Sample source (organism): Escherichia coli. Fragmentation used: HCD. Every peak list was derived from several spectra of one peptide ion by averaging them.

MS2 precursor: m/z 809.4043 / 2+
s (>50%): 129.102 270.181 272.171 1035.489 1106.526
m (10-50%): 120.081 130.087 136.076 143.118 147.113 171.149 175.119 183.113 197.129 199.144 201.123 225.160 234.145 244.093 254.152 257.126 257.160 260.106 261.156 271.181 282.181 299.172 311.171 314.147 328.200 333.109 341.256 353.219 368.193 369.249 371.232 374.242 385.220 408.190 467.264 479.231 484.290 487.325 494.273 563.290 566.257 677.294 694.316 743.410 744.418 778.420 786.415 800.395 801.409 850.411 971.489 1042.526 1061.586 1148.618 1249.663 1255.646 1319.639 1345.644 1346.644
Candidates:
* GAVAGGVAGQGVQSAM[Oxidation]NK (99%)
Modified residues: oxidation on M16
Molecular formula: C65H112N22O24S
Calculated monoisotopic mass: 1616.7941 Da
Intensity explained: 39%
Cleavages seen: 10 of 17
Peak annotations: y1 at 147.113; y2 at 261.156; y3 at 408.190; y4 at 479.231; y5 at 566.257; y6 at 694.316; y8 at 850.411; y10 at 1035.489; y11 at 1106.526; y14 at 1319.639; b4 at 299.172; y1-H2O at 129.102; y1-NH3 at 130.087; y6-NH3 at 677.294; y8-CH4SO at 786.415; y10-CH4SO at 971.489; y11-CH4SO at 1042.526; y14-CH4SO at 1255.646; b7-H2O at 494.273; a4 at 271.181; p-H2O++ at 800.395; AGQ internal at 257.126; AGQG internal at 314.147